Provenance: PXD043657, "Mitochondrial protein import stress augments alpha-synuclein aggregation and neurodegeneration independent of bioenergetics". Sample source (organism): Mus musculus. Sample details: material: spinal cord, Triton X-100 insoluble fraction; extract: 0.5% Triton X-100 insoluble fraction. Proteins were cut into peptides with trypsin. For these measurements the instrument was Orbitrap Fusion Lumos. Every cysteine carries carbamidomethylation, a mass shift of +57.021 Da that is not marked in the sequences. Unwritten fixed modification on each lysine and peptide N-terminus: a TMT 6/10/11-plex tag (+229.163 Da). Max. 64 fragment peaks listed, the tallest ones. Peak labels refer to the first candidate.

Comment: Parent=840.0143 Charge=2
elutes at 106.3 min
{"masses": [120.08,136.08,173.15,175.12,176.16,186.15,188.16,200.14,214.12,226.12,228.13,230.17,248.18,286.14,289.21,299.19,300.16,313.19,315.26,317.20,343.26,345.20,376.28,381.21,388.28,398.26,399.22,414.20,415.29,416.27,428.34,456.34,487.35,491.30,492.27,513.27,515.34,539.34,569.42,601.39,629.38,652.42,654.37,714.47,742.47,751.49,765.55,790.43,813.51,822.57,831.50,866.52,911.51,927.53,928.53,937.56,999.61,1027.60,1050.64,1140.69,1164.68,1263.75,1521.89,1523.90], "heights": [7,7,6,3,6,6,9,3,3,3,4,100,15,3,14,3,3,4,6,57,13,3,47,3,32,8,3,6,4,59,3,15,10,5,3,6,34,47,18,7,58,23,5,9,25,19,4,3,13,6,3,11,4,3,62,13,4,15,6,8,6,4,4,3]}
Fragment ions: immonium Y = 136.08, NL-CO internal = 200.14, VN internal = 214.12, NL internal = 228.13, tag ion = 230.17, ADV internal = 286.14, a1 = 289.21, LAD internal = 300.16, VVN internal = 313.19, b1 = 317.20, y1 = 376.28, a2 = 388.28, b2-H2O = 398.26, LADV internal = 399.22, NLAD internal = 414.20, b2 = 416.27, a3 = 487.35, b3 = 515.34, y2 = 539.34, a4 = 601.39, b4 = 629.38, y3 = 652.42, a5 = 714.47, b5 = 742.47, y4 = 751.49, b6 = 813.51, precursor-NH3 2+ = 831.50, y5 = 866.52, b7-NH3 = 911.51, b7 = 928.53, y6 = 937.56, a8 = 999.61, b8 = 1027.60, y7 = 1050.64, b9 = 1140.69, y8 = 1164.68, y9 = 1263.75
Peptide matches: {"SVVNLADVIYK": "very strong, 99%"}
PTMs: only the fixed ones; Formula: C72[13C]8H133N15[15N]2O21; Intensity explained: 82%; Species: Mus musculus
Likely also present: LILPVGPAGGNQM(ox)LEQYDK [z=3] - b2 = 456.34, y2 = 491.30, b3 = 569.42, y3 = 654.37, b5 = 765.55, b6 = 822.57